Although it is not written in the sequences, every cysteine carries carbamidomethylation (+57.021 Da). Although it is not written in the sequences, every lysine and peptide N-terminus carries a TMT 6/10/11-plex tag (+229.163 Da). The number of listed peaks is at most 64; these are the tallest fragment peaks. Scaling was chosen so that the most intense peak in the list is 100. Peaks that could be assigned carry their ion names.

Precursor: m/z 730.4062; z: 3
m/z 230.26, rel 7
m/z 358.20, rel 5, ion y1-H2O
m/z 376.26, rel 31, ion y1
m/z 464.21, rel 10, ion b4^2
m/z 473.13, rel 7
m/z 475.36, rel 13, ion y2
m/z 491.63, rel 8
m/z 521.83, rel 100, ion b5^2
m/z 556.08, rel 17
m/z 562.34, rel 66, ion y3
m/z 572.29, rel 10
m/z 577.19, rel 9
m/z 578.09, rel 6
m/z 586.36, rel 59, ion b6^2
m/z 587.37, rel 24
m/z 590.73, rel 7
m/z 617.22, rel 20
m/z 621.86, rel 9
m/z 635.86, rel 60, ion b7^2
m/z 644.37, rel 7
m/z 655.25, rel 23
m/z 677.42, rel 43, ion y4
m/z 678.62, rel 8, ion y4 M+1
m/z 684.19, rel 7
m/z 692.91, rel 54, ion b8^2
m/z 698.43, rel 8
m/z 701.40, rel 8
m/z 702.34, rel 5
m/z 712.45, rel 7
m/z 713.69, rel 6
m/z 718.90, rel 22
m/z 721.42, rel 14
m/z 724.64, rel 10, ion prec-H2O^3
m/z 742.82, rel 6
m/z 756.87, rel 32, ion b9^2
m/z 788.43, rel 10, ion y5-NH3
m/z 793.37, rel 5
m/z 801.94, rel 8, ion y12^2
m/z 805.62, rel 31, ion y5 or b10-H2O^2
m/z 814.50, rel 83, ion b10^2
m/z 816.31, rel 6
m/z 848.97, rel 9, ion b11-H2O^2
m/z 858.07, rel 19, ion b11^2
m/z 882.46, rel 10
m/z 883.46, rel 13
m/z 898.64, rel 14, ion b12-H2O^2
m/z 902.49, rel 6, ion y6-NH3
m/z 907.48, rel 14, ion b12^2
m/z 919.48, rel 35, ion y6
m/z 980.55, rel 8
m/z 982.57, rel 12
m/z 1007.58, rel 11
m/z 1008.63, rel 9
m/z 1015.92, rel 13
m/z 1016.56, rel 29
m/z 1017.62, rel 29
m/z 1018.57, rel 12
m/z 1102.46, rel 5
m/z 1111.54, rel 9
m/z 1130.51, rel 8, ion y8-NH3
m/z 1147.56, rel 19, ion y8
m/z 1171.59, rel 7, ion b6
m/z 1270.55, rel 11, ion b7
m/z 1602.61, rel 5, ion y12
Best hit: KPNEDEVNQDSVK (0.99)
Calculated monoisotopic mass: 2188.1944 Da
Share of listed intensity explained: 65%
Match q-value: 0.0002
Protein: Uncharacterized protein KIAA1143 (KIAA1143, Q96AT1)
Species: Homo sapiens
Precursor neutral mass: 2188.197 Da
Residues whose order the peaks leave open: P2-E4

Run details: Sample: Homo sapiens. Cleaved with trypsin. For these measurements the instrument was Orbitrap Fusion Lumos and fragmentation was done by CID. Low-resolution MS/MS; allow 0.5 m/z on fragment masses.